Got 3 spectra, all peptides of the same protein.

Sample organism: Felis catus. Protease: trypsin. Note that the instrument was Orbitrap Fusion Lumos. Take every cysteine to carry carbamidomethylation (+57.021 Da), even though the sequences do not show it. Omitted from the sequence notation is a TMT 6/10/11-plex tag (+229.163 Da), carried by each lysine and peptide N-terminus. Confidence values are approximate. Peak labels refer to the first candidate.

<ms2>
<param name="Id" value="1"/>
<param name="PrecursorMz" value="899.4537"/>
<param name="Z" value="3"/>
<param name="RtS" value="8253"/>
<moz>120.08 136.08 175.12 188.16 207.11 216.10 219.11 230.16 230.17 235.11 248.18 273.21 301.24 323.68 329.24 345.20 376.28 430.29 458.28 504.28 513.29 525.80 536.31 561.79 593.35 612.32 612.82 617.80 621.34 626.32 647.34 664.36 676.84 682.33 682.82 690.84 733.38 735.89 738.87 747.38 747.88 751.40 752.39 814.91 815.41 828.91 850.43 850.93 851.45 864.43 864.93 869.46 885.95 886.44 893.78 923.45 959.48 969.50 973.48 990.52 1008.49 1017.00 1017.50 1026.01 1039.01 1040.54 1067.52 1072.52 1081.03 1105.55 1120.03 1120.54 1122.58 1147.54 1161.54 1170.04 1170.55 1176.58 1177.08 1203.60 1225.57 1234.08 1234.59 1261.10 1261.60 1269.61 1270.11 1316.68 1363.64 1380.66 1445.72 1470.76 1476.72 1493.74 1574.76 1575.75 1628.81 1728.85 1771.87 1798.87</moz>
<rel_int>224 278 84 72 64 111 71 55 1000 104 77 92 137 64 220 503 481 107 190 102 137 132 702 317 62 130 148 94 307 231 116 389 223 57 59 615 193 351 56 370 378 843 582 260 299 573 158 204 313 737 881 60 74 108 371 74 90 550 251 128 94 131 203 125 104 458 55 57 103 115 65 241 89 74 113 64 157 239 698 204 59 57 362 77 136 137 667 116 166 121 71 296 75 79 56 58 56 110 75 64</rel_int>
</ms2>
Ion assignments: 120.08 immonium F | 136.08 immonium Y | 207.11 int(YA-CO) | 216.10 int(SQ) | 219.11 int(AF) | 230.17 cleaved tag | 235.11 int(YA) | 345.20 b1 | 376.28 y1 | 430.29 a2 | 458.28 b2 | 504.28 b6++ | 536.31 y2 | 561.79 b7++ | 593.35 a3 | 617.80 b8-NH3++ | 621.34 b3 | 626.32 b8++ | 647.34 y3-NH3 | 664.36 y3 | 682.33 b9-NH3++ | 682.82 b9-NH3++ M+1 | 690.84 b9++ | 733.38 y4-H2O | 738.87 b10-NH3++ | 747.38 b10++ | 747.88 b10++ M+1 | 751.40 y4 | 752.39 b4 | 828.91 b11++ | 851.45 b5 | 864.43 b12++ | 864.93 b12++ M+1 | 893.78 precursor-NH3+++ | 923.45 y13++ | 969.50 y6 | 973.48 b14++ | 990.52 b6-NH3 | 1017.00 b15++ | 1017.50 b15++ M+1 | 1040.54 y7 | 1072.52 b16-NH3++ | 1081.03 b16++ | 1105.55 b7-NH3 | 1120.03 y16++ | 1122.58 b7 | 1176.58 y17++ | 1203.60 y8 | 1234.59 b8-NH3 | 1316.68 y9 | 1363.64 b9-NH3 | 1380.66 b9 | 1445.72 y10 | 1476.72 b10-NH3 | 1493.74 b10 | 1574.76 y11 | 1798.87 b13
Sequence: DLYMVRDEELYAAFSQCK
Estimated confidence: 99%

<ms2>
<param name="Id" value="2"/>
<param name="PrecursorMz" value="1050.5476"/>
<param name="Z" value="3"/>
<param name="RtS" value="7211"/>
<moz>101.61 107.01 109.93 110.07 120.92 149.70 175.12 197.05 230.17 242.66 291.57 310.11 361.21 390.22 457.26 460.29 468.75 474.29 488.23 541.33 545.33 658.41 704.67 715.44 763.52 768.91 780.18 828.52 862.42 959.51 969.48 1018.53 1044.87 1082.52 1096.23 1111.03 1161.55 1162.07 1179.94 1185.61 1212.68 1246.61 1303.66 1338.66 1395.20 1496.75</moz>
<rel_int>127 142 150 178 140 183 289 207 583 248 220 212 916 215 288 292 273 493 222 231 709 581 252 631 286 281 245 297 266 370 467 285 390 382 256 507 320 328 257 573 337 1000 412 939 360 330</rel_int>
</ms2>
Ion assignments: 110.07 immonium H | 175.12 y1 | 230.17 cleaved tag | 361.21 b1 | 460.29 y4 | 474.29 b2 | 545.33 b3 | 658.41 b4 | 715.44 b5 | 828.52 b6 | 959.51 y9 | 969.48 y17++ | 1044.87 precursor-NH3+++ | 1082.52 y19++ | 1111.03 y20++ | 1161.55 y21++ | 1185.61 y11 | 1212.68 b10 | 1246.61 y23++ | 1338.66 y25++ | 1395.20 y26++
Sequence: MLALGITGPEGHELCRPEAVEAEATLR
Estimated confidence: 99%

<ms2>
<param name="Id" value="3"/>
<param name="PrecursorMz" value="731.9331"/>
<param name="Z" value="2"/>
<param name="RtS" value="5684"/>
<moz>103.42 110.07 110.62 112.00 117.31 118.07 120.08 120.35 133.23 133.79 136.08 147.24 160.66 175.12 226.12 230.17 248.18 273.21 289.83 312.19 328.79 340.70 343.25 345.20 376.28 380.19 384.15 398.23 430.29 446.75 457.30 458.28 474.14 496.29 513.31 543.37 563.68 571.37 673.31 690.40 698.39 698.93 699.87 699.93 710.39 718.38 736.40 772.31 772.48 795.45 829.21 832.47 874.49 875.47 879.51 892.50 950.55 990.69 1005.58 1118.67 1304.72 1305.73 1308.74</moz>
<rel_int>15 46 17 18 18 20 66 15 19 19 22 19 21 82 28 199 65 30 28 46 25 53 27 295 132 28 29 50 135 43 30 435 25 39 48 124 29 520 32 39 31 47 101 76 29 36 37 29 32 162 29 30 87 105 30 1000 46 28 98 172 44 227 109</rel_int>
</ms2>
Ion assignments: 175.12 y1 | 226.12 int(GAP) | 230.17 cleaved tag | 345.20 b1 | 380.19 int(PPGGA) | 398.23 y9++ | 430.29 a2 | 446.75 y10++ | 458.28 b2 | 496.29 y5-NH3 | 513.31 y5 | 543.37 a3 | 571.37 b3 | 698.39 y8 | 795.45 y9 | 875.47 y10-NH3 | 879.51 b7 | 892.50 y10 | 950.55 b8 | 1005.58 y11 | 1118.67 y12
Sequence: DLLPPGGAPAGLR
Estimated confidence: 99%

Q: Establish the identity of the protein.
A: Amidohydrolase-related domain-containing protein (DPYS, A0ABI7YJM2).

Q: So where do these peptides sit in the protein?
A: DLLPPGGAPAGLR (38-50), DLYMVRDEELYAAFSQCK (166-183), MLALGITGPEGHELCRPEAVEAEATLR (222-248).

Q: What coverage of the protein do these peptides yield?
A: 58 of its 535 residues (11%).